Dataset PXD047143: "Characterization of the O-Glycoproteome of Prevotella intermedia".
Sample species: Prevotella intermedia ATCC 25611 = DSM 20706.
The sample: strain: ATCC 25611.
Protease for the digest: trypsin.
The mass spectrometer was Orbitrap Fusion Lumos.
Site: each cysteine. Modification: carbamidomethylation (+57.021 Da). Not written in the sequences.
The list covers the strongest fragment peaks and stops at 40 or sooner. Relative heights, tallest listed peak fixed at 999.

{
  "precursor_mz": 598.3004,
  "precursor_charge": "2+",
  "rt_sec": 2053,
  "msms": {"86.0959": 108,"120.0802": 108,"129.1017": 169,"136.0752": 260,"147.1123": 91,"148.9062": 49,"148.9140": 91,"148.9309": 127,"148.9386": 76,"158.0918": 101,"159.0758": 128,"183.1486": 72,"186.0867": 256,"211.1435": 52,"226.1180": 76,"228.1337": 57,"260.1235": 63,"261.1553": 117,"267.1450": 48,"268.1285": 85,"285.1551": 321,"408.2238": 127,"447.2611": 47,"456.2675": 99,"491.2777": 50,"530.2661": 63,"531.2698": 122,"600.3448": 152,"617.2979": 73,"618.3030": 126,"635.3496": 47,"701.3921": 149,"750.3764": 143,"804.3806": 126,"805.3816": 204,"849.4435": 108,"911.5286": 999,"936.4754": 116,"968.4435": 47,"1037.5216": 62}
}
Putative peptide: TGTSVDNIFNK
Estimated confidence: 0.99
PTMs: none
Chemical formula: C51H82N14O19
Theoretical neutral mass: 1194.5881 Da
Interpreted peaks: {"129.1017": "y1-H2O", "750.3764": "y6", "159.0758": "b2", "408.2238": "y3", "261.1553": "y2", "936.4754": "y8", "86.0959": "imm(L/I)", "120.0802": "imm(F)", "849.4435": "y7", "147.1123": "y1", "260.1235": "b3", "1037.5216": "y9", "635.3496": "y5"}
Probably co-isolated: NAVPITPTLNR, 2+, precursor 598.34. Ions: b2 186.0867, b3 285.1551, y5 600.3448, y6 701.3921, y8 911.5286